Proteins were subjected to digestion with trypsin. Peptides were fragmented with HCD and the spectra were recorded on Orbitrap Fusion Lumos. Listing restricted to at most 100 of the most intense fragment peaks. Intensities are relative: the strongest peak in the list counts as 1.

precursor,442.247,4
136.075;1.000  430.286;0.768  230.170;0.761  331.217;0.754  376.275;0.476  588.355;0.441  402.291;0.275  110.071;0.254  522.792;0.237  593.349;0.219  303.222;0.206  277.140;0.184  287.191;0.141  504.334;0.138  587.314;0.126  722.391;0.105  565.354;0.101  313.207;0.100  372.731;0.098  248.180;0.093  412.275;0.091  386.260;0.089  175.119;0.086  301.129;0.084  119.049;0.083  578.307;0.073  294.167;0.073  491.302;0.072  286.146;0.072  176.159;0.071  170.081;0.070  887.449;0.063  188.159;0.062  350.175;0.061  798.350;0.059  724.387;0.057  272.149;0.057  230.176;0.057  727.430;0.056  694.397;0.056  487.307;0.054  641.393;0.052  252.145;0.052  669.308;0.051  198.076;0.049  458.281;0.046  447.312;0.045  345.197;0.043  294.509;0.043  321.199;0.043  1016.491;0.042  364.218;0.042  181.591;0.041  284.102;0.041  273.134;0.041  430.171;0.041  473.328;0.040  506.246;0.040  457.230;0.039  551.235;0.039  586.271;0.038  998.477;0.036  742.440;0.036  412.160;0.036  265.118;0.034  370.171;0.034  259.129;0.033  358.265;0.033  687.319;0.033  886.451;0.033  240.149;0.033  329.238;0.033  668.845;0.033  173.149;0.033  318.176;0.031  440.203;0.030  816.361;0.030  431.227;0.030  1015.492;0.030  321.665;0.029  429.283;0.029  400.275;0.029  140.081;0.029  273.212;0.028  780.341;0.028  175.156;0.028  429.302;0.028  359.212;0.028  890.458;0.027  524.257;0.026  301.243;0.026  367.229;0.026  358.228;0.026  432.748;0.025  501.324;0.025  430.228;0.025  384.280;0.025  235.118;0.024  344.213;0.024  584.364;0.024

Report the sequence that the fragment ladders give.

With a charge of 4+, the precursor at m/z 442.247 amounts to 1764.959 Da as a neutral molecule.

y series from the C-terminal end, starting value H2O + H+ (19.018):
y1 376.275: +357.257 = K(+229.16)
y2 491.302: +115.027 = D
y3 588.355: +97.053 = P
From the final y ion to the full peptide (MH+): 1177.61 = a gap, not read here

b series, N-terminal end first, starting from the mass of a proton (1.007):
b1 331.217: +330.210 = T with the terminal +229.16
b2 430.286: +99.069 = V
b3 593.349: +163.063 = Y
b4 722.391: +129.042 = E

Joining the ladders at b 722.391 and y 588.355: 456.23 = a gap, not read here

So far the sequence reads (tmt)-TVYE<456.23>PDK(tmt), with masses in place of the unread parts.

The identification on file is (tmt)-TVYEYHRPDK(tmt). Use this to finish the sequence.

The gap of 456.23 is YHR, calculated 456.223.
The peptide's calculated mass is 1764.956 Da.

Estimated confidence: 99%
Fragment assignments: 136.08 is immonium Y | 430.29 is b2 | 230.17 is tag ion | 331.22 is b1 | 376.28 is y1 | 588.36 is y3 | 402.29 is a2 | 110.07 is immonium H | 522.79 is y6++ | 593.35 is b3 | 303.22 is a1 | 587.31 is y7++ | 722.39 is b4 | 565.35 is a3 | 372.73 is y4++ | 412.28 is b2-H2O | 301.13 is internal-YH | 578.31 is y7-H2O++ | 294.17 is internal-HR | 491.30 is y2 | 727.43 is y4-NH3 | 694.40 is a4 | 294.51 is y5+++ | 364.22 is y4-NH3++ | 273.13 is internal-YH-CO | 430.17 is internal-EYH | 506.25 is internal-HRPD | 457.23 is internal-YHR | 586.27 is internal-EYHR | 412.16 is internal-EYH-H2O | 358.27 is y1-H2O | 668.85 is y8++ | 432.75 is y5-NH3++